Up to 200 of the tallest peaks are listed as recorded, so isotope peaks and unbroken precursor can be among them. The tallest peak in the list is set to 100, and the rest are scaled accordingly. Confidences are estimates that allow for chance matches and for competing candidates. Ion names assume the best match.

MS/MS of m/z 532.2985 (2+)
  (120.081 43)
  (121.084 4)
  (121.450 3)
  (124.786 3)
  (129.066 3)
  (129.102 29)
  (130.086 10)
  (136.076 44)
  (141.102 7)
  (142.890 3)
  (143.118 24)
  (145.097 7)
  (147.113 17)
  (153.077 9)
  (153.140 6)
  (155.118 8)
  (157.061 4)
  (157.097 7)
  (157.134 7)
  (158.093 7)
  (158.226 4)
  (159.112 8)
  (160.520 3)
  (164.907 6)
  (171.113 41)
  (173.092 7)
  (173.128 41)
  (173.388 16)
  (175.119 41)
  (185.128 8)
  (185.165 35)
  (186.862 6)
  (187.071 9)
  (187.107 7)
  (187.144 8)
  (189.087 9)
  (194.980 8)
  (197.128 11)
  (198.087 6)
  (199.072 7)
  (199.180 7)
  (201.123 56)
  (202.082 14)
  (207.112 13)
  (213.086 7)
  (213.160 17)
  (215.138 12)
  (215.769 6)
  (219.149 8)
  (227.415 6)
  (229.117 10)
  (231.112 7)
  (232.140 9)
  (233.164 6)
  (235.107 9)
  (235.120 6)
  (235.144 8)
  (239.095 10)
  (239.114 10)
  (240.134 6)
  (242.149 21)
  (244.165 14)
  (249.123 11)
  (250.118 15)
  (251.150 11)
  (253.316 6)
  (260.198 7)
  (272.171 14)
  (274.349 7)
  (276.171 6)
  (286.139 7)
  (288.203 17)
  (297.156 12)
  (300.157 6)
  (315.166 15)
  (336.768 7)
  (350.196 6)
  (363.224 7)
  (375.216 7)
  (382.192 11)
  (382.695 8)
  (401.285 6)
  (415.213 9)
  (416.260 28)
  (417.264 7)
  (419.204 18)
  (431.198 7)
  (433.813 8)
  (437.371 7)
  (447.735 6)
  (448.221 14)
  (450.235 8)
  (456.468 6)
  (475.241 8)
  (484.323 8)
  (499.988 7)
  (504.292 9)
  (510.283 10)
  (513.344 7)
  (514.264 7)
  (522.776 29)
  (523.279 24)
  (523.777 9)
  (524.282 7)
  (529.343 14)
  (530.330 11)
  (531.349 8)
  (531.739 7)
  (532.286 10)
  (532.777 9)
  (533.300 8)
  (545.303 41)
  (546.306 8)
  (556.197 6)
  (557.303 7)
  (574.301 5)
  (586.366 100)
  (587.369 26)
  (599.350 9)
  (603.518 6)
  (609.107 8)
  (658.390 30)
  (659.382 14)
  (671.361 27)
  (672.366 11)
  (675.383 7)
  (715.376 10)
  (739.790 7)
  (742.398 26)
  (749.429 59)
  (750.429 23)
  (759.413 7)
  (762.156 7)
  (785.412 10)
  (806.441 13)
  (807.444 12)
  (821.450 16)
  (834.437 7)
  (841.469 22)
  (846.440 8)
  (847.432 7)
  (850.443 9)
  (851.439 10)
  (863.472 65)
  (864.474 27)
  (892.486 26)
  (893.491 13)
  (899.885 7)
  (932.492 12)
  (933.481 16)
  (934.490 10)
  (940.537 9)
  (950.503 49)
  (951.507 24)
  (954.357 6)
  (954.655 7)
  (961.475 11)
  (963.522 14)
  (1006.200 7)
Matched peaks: 175.119 = y1, 288.203 = y2, 416.260 = y3, 529.343 = y4, 586.366 = y5, 749.429 = y6, 375.216 = y6(2+), 863.472 = y7, 950.503 = y8, 201.123 = b2, 315.166 = b3, 158.093 = y1-NH3, 846.440 = y7-NH3, 932.492 = y8-H2O, 933.481 = y8-NH3, 297.156 = b3-H2O, 173.128 = a2, 448.221 = internal-NYGL, 136.076 = imm. Y, 417.264 = y3 M+1, 587.369 = y5 M+1, 750.429 = y6 M+1, 864.474 = y7 M+1, 934.490 = y8-NH3 M+1, 951.507 = y8 M+1
Top hit: ISNYGLQLR (confident, 99%)
Elemental formula: C47H78N14O14; Calculated monoisotopic mass: 1062.5822 Da; Precursor error: +0.2 ppm; Order not shown by the fragments: none

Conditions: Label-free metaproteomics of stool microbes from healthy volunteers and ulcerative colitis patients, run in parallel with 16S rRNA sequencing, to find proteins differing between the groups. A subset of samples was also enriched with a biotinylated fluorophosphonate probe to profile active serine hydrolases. Peptides were generated by digestion with trypsin. Spectra were recorded on Orbitrap Fusion using HCD fragmentation.